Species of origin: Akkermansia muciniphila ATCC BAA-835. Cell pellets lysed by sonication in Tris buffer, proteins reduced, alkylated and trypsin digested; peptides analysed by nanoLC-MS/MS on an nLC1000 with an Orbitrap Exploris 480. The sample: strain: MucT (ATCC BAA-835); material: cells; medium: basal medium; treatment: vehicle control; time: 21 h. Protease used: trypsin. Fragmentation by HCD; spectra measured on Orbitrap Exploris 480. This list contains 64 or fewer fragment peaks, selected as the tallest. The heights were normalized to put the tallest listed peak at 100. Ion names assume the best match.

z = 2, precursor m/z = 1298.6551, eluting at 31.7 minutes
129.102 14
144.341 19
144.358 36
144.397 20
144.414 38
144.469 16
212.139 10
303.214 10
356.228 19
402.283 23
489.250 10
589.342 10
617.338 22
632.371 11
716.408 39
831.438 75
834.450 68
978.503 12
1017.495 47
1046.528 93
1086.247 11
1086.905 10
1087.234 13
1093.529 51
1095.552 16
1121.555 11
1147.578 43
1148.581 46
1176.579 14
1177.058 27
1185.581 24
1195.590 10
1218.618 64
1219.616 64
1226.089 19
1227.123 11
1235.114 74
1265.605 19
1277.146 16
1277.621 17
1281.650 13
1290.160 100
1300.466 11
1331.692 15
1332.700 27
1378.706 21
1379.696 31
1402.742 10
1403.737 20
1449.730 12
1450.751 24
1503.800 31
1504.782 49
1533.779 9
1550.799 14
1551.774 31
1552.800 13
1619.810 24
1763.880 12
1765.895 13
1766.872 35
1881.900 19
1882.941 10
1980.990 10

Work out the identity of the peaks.
y2 (303.214); y3 (402.283); y5 (632.371); y7 (834.450); y9 (1046.528); y10 (1147.578); y11 (1218.618); y12 (1331.692); y13 (1402.742); y14 (1503.800); y16 (1765.895); b3 (356.228); b6 (617.338); b7 (716.408); b8 (831.438); b9 (978.503); b10 (1093.529); b12 (1265.605); b13 (1378.706); b14 (1449.730); b15 (1550.799); y1-H2O (129.102); y23-NH3²⁺ (1226.089); b11-H2O (1176.579); b15-NH3 (1533.779); a6 (589.342); prec-NH3²⁺ (1290.160); y10 13C (1148.581); y11 13C (1219.616)

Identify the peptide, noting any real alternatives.
KVQGGFVDFDTAIATPDAMTEVRK
Probability: 99%

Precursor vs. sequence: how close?
The m/z calculates to 1298.6574, so the error is -1.8 ppm.